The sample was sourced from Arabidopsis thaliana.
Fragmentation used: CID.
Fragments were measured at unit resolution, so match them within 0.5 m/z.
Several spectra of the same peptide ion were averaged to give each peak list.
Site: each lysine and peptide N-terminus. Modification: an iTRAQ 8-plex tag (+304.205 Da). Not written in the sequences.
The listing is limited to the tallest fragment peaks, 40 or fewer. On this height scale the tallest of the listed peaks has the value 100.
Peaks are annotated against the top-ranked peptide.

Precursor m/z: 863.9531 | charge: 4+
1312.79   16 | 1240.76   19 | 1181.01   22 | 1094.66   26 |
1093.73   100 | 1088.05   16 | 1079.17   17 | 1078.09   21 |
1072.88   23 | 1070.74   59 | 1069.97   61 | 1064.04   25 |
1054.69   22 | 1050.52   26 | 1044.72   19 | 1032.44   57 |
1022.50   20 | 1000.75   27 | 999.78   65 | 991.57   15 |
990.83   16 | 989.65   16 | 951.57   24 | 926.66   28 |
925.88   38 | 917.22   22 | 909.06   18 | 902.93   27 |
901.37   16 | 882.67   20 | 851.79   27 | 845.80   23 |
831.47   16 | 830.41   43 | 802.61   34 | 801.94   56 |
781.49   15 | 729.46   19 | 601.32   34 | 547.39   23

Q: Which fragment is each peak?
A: y5 601.32; y6 729.46; y7 830.41; y8 901.37; y13^2+ 882.67; y14^2+ 925.88; y15^2+ 999.78; y16^2+ 1064.04; y18^2+ 1181.01; b6 1022.50; b7 1093.73; b8 1240.76; b11^2+ 801.94; b12^2+ 845.80; y14-18^2+ 917.22; y16-18^2+ 1054.69; y11^2+ or y18-18^3+ 781.49; y7 13C 831.47; b7 13C 1094.66

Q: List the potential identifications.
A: QFAELEAFSQFSSDLDKATQNQLAR (prob. 0.99)

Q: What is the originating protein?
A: ATP synthase subunit alpha, chloroplastic (atpA, P56757), residues 389 to 413.

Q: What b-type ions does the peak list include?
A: b6, b7, b8, b11 and b12.

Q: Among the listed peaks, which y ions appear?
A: y5, y6, y7, y8, y13, y14, y15, y16 and y18.